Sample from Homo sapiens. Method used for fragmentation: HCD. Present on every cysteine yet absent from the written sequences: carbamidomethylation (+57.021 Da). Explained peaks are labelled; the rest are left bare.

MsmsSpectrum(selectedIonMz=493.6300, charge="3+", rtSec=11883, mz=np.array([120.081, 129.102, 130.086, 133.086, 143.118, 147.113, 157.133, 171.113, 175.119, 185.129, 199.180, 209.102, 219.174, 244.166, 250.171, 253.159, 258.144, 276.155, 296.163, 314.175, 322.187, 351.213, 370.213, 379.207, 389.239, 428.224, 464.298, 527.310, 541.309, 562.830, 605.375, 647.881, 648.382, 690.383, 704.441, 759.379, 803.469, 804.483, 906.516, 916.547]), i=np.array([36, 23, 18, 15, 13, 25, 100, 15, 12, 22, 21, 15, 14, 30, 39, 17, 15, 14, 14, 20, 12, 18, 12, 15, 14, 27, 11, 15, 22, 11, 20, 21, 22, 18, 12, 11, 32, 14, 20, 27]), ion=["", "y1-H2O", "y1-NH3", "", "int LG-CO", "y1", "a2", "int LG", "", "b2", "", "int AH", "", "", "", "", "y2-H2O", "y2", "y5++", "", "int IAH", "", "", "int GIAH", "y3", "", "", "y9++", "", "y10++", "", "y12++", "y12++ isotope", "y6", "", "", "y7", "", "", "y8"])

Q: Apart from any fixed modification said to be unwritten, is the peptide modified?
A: No.

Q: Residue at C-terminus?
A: Lysine, i.e. K.

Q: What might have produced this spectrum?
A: ALGIAHLIVMALEK
P(correct): 99%
Alternatives: none found

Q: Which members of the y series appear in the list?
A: y1, y2, y3, y5, y6, y7, y8, y9, y10 and y12.

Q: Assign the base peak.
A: The m/z 157.133 peak is a2, meaning the first 2 residues (AL), charge 1+, minus CO.

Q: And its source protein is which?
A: NADP-dependent malic enzyme (ME1, P48163), residues 306 to 319.